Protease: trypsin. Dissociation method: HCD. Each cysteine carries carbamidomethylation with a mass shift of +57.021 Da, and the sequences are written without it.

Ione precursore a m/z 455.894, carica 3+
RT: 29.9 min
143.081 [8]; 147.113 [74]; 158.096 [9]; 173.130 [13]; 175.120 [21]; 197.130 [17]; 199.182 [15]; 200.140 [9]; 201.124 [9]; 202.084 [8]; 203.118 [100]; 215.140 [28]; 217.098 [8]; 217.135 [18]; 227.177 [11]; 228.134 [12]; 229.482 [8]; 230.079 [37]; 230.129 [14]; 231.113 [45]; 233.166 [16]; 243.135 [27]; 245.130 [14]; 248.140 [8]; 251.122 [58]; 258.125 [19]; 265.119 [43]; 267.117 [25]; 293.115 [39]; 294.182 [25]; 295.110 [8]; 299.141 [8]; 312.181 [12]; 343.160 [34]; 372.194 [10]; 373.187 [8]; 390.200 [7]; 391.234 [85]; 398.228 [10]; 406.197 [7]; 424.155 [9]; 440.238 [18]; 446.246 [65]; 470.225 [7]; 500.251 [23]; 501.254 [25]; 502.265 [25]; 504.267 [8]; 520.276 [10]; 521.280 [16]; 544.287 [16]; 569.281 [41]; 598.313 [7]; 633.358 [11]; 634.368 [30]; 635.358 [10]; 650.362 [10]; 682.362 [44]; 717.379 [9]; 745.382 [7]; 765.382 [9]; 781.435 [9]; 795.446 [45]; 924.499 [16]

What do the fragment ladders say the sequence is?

The precursor is at m/z 455.894, its charge is 3+, and its neutral mass is 1364.660 Da.

y ladder, starting at 19.018 for water plus a proton, read from the C-terminus:
y1 175.120: +156.102 = R
y2 312.181: +137.061 = H
y3 440.238: +128.057 = Q
y4 569.281: +129.043 = E
y5 682.362: +113.081 = L/I
y6 795.446: +113.084 = L/I
y7 924.499: +129.053 = E
The gap from the last y ion to the whole peptide (MH+) is 441.17, which corresponds to a gap of unknown composition

Sequence with mass gaps: [gap 441.17]ELLEQHR. Leu and Ile weigh the same, so both are written L.

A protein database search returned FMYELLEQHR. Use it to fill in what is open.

FMY weighs 441.172, for the gap of 441.17.
Its calculated mass is 1364.655 Da, and the precursor gives 1364.660.

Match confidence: 0.99
Identified fragments: 175.120: y1, 312.181: y2, 440.238: y3, 569.281: y4, 682.362: y5, 795.446: y6, 398.228: y6^2, 924.499: y7, 544.287: y8^2, 251.122: a2, 406.197: int YEL, 424.155: int MYE